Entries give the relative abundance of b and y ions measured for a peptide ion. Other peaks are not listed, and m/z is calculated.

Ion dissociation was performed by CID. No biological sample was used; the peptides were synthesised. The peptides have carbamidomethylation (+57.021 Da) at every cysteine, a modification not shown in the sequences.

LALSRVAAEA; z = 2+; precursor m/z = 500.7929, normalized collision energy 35
185.1284	9 = b2
219.0975	5 = y2
290.1347	16 = y3
298.2125	4 = b3
356.2292	3 = b7^2
361.1718	7 = y4
385.2445	8 = b4
391.7478	5 = b8^2
408.7323	20 = y8^2
444.2509	8 = y9^2
456.2691	100 = b9^2
460.2402	5 = y5
541.3456	9 = b5
616.3413	5 = y6
640.4141	15 = b6
703.3734	16 = y7
711.4512	52 = b7
782.4883	33 = b8
816.4574	31 = y8
887.4945	3 = y9
911.5309	3 = b9

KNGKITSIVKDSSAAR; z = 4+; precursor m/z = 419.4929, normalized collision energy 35
175.1190	3 = y1
214.8026	2 = b6^3
246.1561	4 = y2
271.1765	2 = b5^2
300.1666	2 = b3
303.6457	2 = y6^2
317.1932	8 = y3
321.7003	3 = b6^2
365.2163	2 = b7^2
367.6932	6 = y7^2
378.8753	5 = y11^3
395.5714	16 = b11^3
404.2252	19 = y4
424.5821	1 = b12^3
428.2616	6 = b4
453.5928	2 = b13^3
459.2683	2 = y13^3
471.2926	4 = b9^2
473.7694	10 = y9^2
477.2718	1 = b14^3
478.2755	13 = y14^3
491.2572	15 = y5
500.9509	2 = b15^3
516.2898	100 = y15^3
517.2855	60 = y10^2
535.3400	7 = b10^2
541.3456	3 = b5
567.8093	17 = y11^2
592.8535	1 = b11^2
606.2842	17 = y6
624.3513	10 = y12^2
716.9095	1 = y14^2
734.3792	4 = y7
833.4476	1 = y8
941.5778	1 = b9

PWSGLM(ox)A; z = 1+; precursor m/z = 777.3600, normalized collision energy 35
237.0903	11 = y2
284.1393	20 = b2
350.1744	6 = y3
371.1714	26 = b3
407.1959	6 = y4
428.1928	10 = b4
494.2279	69 = y5
541.2769	100 = b5
680.3073	20 = y6
688.3123	68 = b6

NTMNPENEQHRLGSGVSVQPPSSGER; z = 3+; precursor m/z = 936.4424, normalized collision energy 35
347.1384	4 = b3
365.1799	4 = y7^2
429.2092	4 = y8^2
448.2150	1 = y4
461.1813	3 = b4
558.2341	2 = b5
571.7936	2 = y11^2
598.2435	3 = b10^2
600.3044	3 = y12^2
632.2998	7 = y6
643.8204	2 = y13^2
672.3311	2 = y14^2
676.2940	5 = b11^2
687.2767	3 = b6
729.3526	66 = y7
732.8361	3 = b12^2
761.3468	5 = b13^2
801.3196	4 = b7
804.8628	7 = b14^2
806.9237	29 = y16^2
833.3735	7 = b15^2
857.4112	20 = y8
875.4532	18 = y17^2
882.9077	23 = b16^2
926.4238	5 = b17^2
956.4796	11 = y9
975.9579	15 = b18^2
1039.9873	54 = b19^2
1043.5116	18 = y10
1061.0253	20 = y20^2
1125.5465	4 = y21^2
1137.0400	2 = b21^2
1174.0729	100 = y22^2
1180.5560	3 = b22^2
1195.4796	6 = b10
1199.6014	5 = y12
1224.0720	4 = b23^2
1231.0944	36 = y23^2
1252.5828	2 = b24^2
1286.6335	3 = y13
1296.6146	11 = y24^2
1317.1041	5 = b25^2
1343.6550	6 = y14
1456.7390	2 = y15